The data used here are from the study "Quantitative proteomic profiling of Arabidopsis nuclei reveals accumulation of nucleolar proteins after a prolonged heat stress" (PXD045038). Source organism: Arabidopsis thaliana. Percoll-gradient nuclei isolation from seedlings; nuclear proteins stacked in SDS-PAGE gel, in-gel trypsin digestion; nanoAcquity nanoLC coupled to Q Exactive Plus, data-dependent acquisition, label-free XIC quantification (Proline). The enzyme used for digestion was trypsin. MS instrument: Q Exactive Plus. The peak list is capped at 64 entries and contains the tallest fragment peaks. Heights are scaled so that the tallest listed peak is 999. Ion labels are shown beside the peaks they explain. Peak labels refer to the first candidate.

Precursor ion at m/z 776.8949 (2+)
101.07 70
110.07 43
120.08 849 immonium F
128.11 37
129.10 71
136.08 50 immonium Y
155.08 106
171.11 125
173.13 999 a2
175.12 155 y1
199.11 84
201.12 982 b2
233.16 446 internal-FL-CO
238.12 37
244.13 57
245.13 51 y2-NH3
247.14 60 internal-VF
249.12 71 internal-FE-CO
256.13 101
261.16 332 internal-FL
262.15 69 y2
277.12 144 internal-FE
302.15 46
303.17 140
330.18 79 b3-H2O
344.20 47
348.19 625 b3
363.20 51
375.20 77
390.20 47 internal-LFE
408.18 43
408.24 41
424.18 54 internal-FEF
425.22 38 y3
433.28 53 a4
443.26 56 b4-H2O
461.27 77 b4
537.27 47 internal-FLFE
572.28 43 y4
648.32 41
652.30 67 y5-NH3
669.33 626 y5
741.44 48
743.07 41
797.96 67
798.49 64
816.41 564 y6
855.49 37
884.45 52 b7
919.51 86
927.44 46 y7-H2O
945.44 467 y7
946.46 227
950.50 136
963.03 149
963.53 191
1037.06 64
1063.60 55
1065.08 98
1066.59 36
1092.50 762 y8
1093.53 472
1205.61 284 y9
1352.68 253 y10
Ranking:
- TVFLFEFPFYSR | 0.99
Mods: none; Elemental formula: C79H105N15O18; Theoretical neutral mass: 1551.7762 Da; Precursor error: -0.6 ppm; Intensity explained: 74%; Bonds covered: 10 of 11; Neutral mass: 1551.775 Da; Order not shown by the fragments: T1-V2